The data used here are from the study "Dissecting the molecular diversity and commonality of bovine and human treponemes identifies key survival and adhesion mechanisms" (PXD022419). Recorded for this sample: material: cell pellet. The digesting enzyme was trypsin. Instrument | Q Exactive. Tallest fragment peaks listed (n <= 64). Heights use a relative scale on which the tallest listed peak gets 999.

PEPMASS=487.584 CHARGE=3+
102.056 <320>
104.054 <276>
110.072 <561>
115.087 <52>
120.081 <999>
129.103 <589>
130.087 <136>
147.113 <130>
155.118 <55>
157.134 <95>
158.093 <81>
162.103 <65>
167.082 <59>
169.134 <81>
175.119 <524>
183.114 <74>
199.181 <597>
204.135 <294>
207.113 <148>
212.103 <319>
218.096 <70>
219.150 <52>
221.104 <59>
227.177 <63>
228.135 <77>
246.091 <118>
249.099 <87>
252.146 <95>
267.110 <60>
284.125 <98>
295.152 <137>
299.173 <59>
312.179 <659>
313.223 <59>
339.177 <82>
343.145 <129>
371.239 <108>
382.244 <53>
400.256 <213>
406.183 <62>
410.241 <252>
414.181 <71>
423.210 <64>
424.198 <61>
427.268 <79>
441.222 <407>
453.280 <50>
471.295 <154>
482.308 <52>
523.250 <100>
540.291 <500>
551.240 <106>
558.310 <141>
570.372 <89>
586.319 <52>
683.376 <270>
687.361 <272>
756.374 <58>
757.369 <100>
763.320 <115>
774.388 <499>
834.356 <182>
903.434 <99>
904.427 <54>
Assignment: KAINMESFVEHR
Confidence in the match: 0.99
Modified residues: none; Chemical formula: C63H101N19O19S; Monoisotopic mass: 1459.7242 Da; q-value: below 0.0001; Precursor neutral mass: 1459.730 Da; Residues whose order the peaks leave open: K1-I3, E6-S7
Marked peaks: 102.056: immonium E, 104.054: immonium M, 110.072: immonium H, 120.081: immonium F, 158.093: y1-NH3, 175.119: y1, 183.114: b2-NH3, 218.096: int. NM-CO, 228.135: int. IN, 246.091: int. NM, 249.099: int. EH-H2O, 267.110: int. EH, 295.152: y2-NH3, 299.173: int. AIN, 312.179: y2, 313.223: b3, 410.241: b4-NH3, 423.210: y3-H2O, 424.198: y3-NH3, 427.268: b4, 441.222: y3, 540.291: y4, 558.310: b5, 756.374: b7-H2O, 774.388: b7, 903.434: y7, 904.427: b8-NH3
Probable co-eluting peptide: LIPNMAHPDAPVGK, charge 3, m/z 487.26; its peaks: 147.113: y1, 204.135: y2, 227.177: b2, 400.256: y4, 471.295: y5, 586.319: y6, 683.376: y7